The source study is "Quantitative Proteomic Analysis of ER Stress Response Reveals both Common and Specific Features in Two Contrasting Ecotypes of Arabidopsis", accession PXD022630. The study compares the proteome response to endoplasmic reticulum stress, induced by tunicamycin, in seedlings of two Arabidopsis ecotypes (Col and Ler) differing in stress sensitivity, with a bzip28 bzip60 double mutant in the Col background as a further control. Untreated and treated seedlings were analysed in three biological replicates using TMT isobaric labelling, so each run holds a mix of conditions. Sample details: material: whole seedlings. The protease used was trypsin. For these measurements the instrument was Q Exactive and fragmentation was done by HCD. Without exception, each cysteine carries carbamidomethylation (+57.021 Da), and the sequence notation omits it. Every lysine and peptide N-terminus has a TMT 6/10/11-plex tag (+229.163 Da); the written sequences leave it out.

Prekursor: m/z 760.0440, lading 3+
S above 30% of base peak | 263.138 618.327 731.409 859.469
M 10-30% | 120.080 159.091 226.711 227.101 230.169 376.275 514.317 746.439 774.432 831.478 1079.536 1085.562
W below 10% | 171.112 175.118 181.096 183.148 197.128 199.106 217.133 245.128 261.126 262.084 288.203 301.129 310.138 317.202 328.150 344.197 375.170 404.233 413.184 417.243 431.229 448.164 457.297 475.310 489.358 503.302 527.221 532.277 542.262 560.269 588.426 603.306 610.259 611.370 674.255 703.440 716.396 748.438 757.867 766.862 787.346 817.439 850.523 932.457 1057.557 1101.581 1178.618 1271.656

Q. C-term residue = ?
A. Phenylalanine (F).

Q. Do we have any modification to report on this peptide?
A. Yes, as follows: oxidation on M11.

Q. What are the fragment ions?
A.
263.138  y2
317.202  b1
404.233  b2
503.302  b3
618.327  b4
731.409  b5
859.469  b6
1085.562  b8
245.128  y2-H2O
475.310  a3
831.478  a6
1057.557  a8
199.106  int PE-CO
227.101  int PE
261.126  int M(ox)L
262.084  int NM(ox)
301.129  int WN
375.170  int NM(ox)L
413.184  int PEW
448.164  int WNM(ox)
527.221  int PEWN
674.255  int PEWNM(ox)
787.346  int PEWNM(ox)L
120.080  imm F
159.091  imm W
230.169  intact tag

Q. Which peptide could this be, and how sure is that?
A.
- SSVDIQPEWNM(ox)LEQIPF: 0.99

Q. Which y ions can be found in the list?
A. y2.

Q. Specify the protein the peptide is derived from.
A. Eukaryotic translation initiation factor 3 subunit D (TIF3D1, P56820), residues 183 to 199; number of other genes with the same peptide: 4.

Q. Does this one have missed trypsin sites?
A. The peptide contains none.